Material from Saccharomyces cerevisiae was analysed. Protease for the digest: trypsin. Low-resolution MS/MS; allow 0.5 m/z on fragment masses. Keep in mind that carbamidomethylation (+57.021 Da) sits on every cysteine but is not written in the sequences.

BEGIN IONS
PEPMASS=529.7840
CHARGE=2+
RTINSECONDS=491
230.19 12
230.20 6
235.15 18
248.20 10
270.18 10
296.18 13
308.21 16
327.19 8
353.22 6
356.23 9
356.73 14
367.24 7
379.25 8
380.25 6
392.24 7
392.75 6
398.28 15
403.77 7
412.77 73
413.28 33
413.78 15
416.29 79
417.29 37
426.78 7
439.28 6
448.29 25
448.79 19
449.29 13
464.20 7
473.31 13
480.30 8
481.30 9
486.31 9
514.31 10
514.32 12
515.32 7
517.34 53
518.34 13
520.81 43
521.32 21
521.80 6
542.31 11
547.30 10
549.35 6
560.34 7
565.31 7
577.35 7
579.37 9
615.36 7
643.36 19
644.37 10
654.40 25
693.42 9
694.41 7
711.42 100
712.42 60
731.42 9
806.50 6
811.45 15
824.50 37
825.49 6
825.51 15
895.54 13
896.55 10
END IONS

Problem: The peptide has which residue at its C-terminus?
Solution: That is lysine (K).

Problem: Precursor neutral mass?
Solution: By the relation M = (m/z − 1.00728) × 2, M is 1057.553 Da.

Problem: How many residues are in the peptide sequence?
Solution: It contains 10 residues.

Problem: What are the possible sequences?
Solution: YAIGHTPATK (confidence 99%)

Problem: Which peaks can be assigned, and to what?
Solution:
230.19	y(2)-18
235.15	b(2)
248.20	y(2)
356.23	y(7)(2+)
398.28	y(4)-18
403.77	y(8)-18(2+)
412.77	y(8)(2+)
416.29	y(4)
448.29	y(9)(2+)
514.32	a(5)
517.34	y(5)
518.34	y(5) isotope
520.81	p-18(2+)
542.31	b(5)
615.36	a(6)
643.36	b(6)
644.37	b(6) isotope
654.40	y(6)
693.42	y(7)-18
711.42	y(7)
712.42	y(7) isotope
806.50	y(8)-18
811.45	b(8)
824.50	y(8)
825.49	y(8) isotope
895.54	y(9)

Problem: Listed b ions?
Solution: b2, b5, b6 and b8.

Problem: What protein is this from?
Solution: Thioredoxin reductase 1 (TRR1, P29509), residues 246 to 255.

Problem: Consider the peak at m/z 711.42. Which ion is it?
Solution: The m/z 711.42 peak is y(7), meaning the last 7 residues (GHTPATK), charge 1+.

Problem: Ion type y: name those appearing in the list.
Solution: y2, y4, y5, y6, y7, y8 and y9.